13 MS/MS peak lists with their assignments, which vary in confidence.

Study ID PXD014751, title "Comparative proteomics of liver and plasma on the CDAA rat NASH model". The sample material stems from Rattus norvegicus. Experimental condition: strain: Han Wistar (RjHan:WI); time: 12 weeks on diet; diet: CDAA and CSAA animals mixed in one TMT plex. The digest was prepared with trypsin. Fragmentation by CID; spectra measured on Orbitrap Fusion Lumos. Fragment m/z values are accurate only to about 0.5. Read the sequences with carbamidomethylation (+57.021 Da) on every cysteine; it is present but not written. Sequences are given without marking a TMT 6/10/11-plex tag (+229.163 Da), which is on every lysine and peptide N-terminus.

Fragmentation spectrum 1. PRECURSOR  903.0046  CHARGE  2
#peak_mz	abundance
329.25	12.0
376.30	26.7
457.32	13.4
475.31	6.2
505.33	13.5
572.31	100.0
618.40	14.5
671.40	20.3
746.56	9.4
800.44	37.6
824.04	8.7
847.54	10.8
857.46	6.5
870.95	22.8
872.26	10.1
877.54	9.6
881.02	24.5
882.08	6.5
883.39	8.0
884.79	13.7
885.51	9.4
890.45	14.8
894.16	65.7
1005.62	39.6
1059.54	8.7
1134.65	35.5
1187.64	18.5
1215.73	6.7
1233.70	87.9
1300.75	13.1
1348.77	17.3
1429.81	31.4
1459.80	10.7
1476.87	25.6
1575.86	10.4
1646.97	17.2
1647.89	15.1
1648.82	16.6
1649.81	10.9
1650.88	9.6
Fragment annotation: y1 +K = 376.30, y2 +E = 505.33, y3 +L = 618.40, y4 +Q = 746.56, y5 +T = 847.54, y7 +TG = 1005.62, y8 +E = 1134.65, y9 +V = 1233.70, y10 +D = 1348.77, y11 +Q = 1476.87, b1 +V = 329.25, b2 +Q = 457.32, b3 +D = 572.31, b4 +V = 671.40, b5 +E = 800.44, b8 +TGT = 1059.54, b9 +Q = 1187.64, b10 +L = 1300.75, b11 +E = 1429.81, y9-H2O = 1215.73, y11-NH3 = 1459.80, b6-H2O = 883.39, precursor-H2O++ = 894.16
Match: VQDVETGTQLEK - 99%
Molecular formula: C72[13C]8H135N17[15N]2O27 | Calculated mass: 1803.9984 Da | Species: Rattus norvegicus

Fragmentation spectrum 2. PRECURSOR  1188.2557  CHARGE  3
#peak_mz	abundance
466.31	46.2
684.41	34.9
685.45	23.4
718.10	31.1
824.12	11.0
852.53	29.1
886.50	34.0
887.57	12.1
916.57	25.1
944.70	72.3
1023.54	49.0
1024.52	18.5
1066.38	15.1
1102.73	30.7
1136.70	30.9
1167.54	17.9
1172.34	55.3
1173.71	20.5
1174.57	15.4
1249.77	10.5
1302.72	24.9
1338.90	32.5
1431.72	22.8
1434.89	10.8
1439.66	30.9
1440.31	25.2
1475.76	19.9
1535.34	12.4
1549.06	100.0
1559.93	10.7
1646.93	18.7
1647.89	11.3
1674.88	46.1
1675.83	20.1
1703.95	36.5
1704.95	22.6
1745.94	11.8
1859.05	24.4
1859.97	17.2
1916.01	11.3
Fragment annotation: y4 = 466.31, y6 +AF = 684.41, y8 +SD = 886.50, y9 +H = 1023.54, y10 +L = 1136.70, y11 +L = 1249.77, y13 +GQ = 1434.89, y13++ = 718.10, y15 +PD = 1646.93, y15++ = 824.12, y16 +G = 1703.95, y16++ = 852.53, y18++ +AL = 944.70, y21++ +GAD = 1066.38, b7 = 916.57, b8 +W = 1102.73, b9 +A = 1173.71, b10 +E = 1302.72, b11 +E = 1431.72, b13 +GA = 1559.93, b14 +D = 1674.88, b15 +A = 1745.94, b16 +L = 1859.05, b17 +G = 1916.01, b24++ = 1338.90, b28++ = 1549.06, b26++ or y27++ = 1439.66, y8 isotope = 887.57, y9 isotope = 1024.52, b9 isotope = 1174.57, y15 isotope = 1647.89, b14 isotope = 1675.83, y16 isotope = 1704.95, b16 isotope = 1859.97
Match: GATLICAWAEEGADALGPDGQLLHSDAFPPPR picked at isotope +1 - 95%; or GATLICAWAEEGADALGPDGQ(deam)LLHSDAFPPPR - 5%
Molecular formula: C155[13C]4H242N41[15N]O49S | Calculated mass: 3560.7561 Da

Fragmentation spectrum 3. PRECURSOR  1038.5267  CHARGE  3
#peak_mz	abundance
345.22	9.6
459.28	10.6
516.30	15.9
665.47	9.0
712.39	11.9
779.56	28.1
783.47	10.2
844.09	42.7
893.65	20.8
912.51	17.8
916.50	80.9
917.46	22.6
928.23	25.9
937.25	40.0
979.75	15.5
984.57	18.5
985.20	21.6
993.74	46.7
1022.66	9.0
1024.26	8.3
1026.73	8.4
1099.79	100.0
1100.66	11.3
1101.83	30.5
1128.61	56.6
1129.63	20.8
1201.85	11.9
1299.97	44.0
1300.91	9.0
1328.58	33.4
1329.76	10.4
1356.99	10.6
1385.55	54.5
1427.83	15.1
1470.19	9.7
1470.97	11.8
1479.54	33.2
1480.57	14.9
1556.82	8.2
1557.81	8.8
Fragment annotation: y4 = 459.28, y8 = 916.50, y10 +PD = 1128.61, y13 +VSL = 1427.83, y14 +E = 1556.82, y19++ = 1101.83, y21++ +AE = 1201.85, y23++ +PV = 1299.97, y25++ +GN = 1385.55, b1 +N(deam) = 345.22, b3 +GN = 516.30, b5 +PV = 712.39, b6 +A = 783.47, b7 +E = 912.51, b10++ +NFR = 665.47, b12 +VE = 1557.81, b13++ +E = 844.09, b14++ +V = 893.65, b15++ +S = 937.25, b16++ +L = 993.74, b18++ +PD = 1099.79, b25++ = 1470.19, b15-H2O++ = 928.23, b16-H2O++ = 984.57, y12 or b22++ = 1328.58, y24++ or b23++ = 1356.99, y8 isotope = 917.46, y10 isotope = 1129.63
Match: N(deam)GNPVAENFRVEEVSLPDTINEGQVR - 80%; or NGN(deam)PVAENFRVEEVSLPDTINEGQVR - 15%

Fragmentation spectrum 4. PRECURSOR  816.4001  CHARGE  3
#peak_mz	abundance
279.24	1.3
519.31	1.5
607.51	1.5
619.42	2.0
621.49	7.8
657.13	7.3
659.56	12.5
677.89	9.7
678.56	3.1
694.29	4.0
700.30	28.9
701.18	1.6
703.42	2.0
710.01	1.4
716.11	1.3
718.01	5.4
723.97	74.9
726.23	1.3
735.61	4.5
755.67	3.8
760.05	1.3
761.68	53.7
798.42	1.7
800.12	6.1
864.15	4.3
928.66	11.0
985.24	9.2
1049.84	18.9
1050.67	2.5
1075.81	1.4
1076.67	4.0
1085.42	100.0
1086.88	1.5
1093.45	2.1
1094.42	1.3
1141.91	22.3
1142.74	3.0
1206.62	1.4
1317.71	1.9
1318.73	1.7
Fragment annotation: y9 = 1093.45, y10 +L = 1206.62, b4 = 694.29, b9++ = 621.49, b10++ +L = 677.89, b11++ +D = 735.61, b12++ +E = 800.12, b13++ +Q = 864.15, b14++ +E = 928.66, b15++ +L = 985.24, b16++ +E = 1049.84, b17++ +A = 1085.42, b18++ +L = 1141.91
Match: LHDVNNDGFLDEQELEALF - 99%
Molecular formula: C106[13C]4H164N25[15N]O37 | Calculated mass: 2446.1855 Da | Species: Rattus norvegicus

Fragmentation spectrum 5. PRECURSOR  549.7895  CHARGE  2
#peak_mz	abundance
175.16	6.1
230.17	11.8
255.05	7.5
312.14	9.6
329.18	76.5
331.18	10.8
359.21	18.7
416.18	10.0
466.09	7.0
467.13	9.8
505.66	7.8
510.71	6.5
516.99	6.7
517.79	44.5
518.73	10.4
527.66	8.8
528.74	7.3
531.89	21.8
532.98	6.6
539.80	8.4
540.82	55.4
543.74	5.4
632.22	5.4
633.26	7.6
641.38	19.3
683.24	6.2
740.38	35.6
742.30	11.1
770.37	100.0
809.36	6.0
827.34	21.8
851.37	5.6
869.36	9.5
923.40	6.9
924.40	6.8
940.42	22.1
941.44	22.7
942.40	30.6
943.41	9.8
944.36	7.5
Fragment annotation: y1 +R = 175.16, y3 +GP = 329.18, y7 = 683.24, y8 +G = 740.38, b1 +E = 359.21, b2 +G = 416.18, b5 +PGA = 641.38, b6 +E = 770.37, b7 +G = 827.34, y2-NH3 = 255.05, y3-NH3 = 312.14, b7-H2O = 809.36, a1 = 331.18, precursor-H2O++ = 540.82
Match: EGPGAEGPR - 99%
Molecular formula: C43[13C]4H76N13[15N]O16 | Calculated mass: 1097.5668 Da

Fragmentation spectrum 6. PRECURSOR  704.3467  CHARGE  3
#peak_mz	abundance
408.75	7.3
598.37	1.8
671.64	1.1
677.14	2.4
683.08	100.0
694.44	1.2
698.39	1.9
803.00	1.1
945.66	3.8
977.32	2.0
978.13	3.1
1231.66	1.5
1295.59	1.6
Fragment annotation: y10 = 1295.59, b4++ = 408.75
Match: GGKDYSEM(ox)YVTCAR - 85%
Molecular formula: C84[13C]8H145N21[15N]2O29S2 | Calculated mass: 2110.0229 Da | Species: Rattus norvegicus

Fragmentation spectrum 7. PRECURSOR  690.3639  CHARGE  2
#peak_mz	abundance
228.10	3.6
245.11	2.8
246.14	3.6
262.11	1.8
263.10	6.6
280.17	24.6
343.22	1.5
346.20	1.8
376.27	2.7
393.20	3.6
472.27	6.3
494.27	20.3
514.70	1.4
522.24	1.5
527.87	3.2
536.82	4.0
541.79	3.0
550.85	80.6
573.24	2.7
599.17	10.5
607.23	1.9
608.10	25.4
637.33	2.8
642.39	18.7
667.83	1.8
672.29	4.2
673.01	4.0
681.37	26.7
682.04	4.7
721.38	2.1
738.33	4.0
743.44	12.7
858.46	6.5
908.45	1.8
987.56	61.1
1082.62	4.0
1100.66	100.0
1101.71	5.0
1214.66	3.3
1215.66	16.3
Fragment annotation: y2 +NF = 280.17, y3 +I = 393.20, y4 +E = 522.24, y5 +D = 637.33, y6 +T = 738.33, y8 +GL = 908.45, b1 +L = 343.22, b2 +E = 472.27, b4 +GL = 642.39, b5 +T = 743.44, b6 +D = 858.46, b7 +E = 987.56, b8 +I = 1100.66, b9 +N = 1214.66, y2-H2O = 262.11, y2-NH3 = 263.10, y3-NH3 = 376.27, y6-NH3 = 721.38, b8-H2O = 1082.62, precursor-H2O++ = 681.37, b8 isotope = 1101.71
Match: LEGLTDEINF - 99%
Molecular formula: C59[13C]4H99N12[15N]O21 | Calculated mass: 1378.7183 Da

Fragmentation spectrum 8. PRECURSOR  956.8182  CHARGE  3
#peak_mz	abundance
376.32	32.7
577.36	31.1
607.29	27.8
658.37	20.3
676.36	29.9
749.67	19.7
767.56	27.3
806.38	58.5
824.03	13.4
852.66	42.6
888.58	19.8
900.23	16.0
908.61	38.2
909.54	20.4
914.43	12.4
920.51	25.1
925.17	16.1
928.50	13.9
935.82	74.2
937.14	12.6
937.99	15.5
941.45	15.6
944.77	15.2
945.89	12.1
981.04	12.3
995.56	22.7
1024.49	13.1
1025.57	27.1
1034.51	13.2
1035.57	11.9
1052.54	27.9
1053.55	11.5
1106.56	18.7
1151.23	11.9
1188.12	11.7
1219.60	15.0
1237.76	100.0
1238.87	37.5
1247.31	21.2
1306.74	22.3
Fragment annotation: y1 +K = 376.32, y6 = 908.61, y7 +S = 995.56, y8 +G = 1052.54, b8 = 1106.56, b9 +L = 1219.60, b13++ = 767.56, b14++ +L = 824.03, b15++ +G = 852.66, b18++ +LGS = 981.04, b23++ = 1247.31, y8-H2O = 1034.51, b16-H2O++ = 900.23, b17-H2O++ = 928.50, y6 isotope = 909.54, y8 isotope = 1053.55
Match: CDGQSESILGSLGLGLGSGDCTVK - 90%
Molecular formula: C113[13C]8H204N30[15N]2O43S2 | Calculated mass: 2867.4411 Da | Species: Rattus norvegicus

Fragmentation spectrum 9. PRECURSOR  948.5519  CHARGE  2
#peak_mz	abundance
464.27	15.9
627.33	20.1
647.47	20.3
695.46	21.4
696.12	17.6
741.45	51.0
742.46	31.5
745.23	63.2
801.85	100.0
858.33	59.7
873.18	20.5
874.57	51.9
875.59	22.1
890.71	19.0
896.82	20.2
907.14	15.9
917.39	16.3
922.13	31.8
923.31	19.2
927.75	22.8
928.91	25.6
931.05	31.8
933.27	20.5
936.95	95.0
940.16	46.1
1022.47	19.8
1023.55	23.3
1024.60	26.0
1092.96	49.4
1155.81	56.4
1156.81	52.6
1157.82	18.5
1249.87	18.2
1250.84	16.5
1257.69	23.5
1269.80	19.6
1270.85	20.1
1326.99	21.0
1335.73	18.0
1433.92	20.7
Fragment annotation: y4 = 647.47, y7 +GGL = 874.57, y10 +PLA = 1155.81, y11 +N = 1269.80, b2 +YA = 464.27, b3 +Y = 627.33, b4 +N = 741.45, b7 +PLA = 1022.47, b10 +GGL = 1249.87, b4 isotope = 742.46, y7 isotope = 875.59, b10 isotope = 1250.84
Match: YAYNPLAGGLLTGK - 65%

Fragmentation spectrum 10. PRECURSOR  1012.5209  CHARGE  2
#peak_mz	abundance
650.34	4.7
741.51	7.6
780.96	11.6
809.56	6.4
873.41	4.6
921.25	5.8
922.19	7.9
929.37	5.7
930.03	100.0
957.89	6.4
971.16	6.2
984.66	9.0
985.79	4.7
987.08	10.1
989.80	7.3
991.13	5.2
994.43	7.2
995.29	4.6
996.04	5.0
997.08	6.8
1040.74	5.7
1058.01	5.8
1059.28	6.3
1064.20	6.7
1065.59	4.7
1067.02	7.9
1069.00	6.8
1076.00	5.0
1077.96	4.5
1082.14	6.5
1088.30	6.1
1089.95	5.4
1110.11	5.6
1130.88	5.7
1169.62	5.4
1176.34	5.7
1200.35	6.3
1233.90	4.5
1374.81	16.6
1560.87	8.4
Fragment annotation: y5 = 650.34, y9 = 1169.62, b5 = 741.51, b7 +NE = 984.66, b10 +CTE = 1374.81, b11 +W = 1560.87, b7 isotope = 985.79
Match: LLTALNECTEWGQIF - 90%
Molecular formula: C89[13C]4H143N20[15N]O27S | Calculated mass: 2023.0288 Da

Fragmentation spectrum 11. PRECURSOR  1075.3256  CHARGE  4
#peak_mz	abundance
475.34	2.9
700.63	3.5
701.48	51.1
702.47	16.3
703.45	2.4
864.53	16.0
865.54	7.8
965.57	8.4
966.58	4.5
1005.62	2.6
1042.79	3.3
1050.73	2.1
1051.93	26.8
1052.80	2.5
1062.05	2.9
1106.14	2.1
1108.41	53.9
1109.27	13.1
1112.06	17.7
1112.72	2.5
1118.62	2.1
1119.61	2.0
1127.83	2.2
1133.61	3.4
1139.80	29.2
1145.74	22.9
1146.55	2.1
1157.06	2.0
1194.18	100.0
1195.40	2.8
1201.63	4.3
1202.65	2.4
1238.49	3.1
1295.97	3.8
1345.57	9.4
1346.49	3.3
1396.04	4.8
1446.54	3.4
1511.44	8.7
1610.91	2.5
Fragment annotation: y2 +VK = 475.34, y4 +PE = 701.48, y5 +Y = 864.53, y6 +T = 965.57, b15++ = 1051.93, b16++ +L = 1108.41, b19++ +PYD = 1295.97, b20++ +V = 1345.57, b21++ +T = 1396.04, b22++ +T = 1446.54, y28-H2O+++ = 1194.18, y4 isotope = 702.47, y5 isotope = 865.54, y6 isotope = 966.58
Match: AWVNQLETQTGEASKLPYDVTTEQALTYPEVK picked at isotope +1 - 55%; or AWVN(deam)QLETQTGEASKLPYDVTTEQALTYPEVK - 15%; or AWVNQLETQ(deam)TGEASKLPYDVTTEQALTYPEVK - 15%; or AWVNQ(deam)LETQTGEASKLPYDVTTEQALTYPEVK - 10%
Species: Rattus norvegicus

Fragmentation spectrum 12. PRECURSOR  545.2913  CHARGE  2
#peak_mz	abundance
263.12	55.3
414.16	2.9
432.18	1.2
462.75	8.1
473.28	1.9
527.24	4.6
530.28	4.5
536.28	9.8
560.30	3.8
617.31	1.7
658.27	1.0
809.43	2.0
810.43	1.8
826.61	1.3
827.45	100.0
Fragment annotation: y2 +PF = 263.12, y5 +GPL = 530.28, b2 +DS = 432.18, b3 +Q = 560.30, b4 +G = 617.31, b6 +PL = 827.45, b2-H2O = 414.16, b6-H2O = 809.43, precursor-H2O++ = 536.28
Match: DSQGPLPF - 99%
Molecular formula: C47[13C]4H77N10[15N]O15 | Calculated mass: 1088.5705 Da | Species: Rattus norvegicus

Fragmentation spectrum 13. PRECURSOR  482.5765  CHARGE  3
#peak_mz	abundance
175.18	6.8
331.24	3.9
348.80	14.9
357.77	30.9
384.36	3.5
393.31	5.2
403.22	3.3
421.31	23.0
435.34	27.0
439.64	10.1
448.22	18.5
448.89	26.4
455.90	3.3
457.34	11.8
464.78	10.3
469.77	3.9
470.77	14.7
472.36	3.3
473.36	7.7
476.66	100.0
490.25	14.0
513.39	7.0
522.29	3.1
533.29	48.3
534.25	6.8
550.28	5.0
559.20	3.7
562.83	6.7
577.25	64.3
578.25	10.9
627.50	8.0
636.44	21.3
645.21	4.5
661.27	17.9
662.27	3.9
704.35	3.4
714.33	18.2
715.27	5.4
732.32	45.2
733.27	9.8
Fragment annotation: y1 +R = 175.18, y3 +VE = 403.22, y4 +S = 490.25, y5 +S = 577.25, y6 +H = 714.33, y6++ = 357.77, y7++ +A = 393.31, y8++ +Q = 457.34, b1 +T = 331.24, b3 +SD = 533.29, b4 +Q = 661.27, b5 +A = 732.32, b6++ +H = 435.34, b8++ +SS = 522.29, b10++ +VE = 636.44, y6-H2O++ = 348.80, y8-H2O++ = 448.22, b7-H2O++ = 469.77, b9-H2O++ = 562.83, precursor-H2O+++ = 476.66, b3 isotope = 534.25, y5 isotope = 578.25, b4 isotope = 662.27, y6 isotope = 715.27, b5 isotope = 733.27
Match: TSDQAHSSVER - 99%
Molecular formula: C55[13C]4H97N18[15N]O23 | Calculated mass: 1444.7109 Da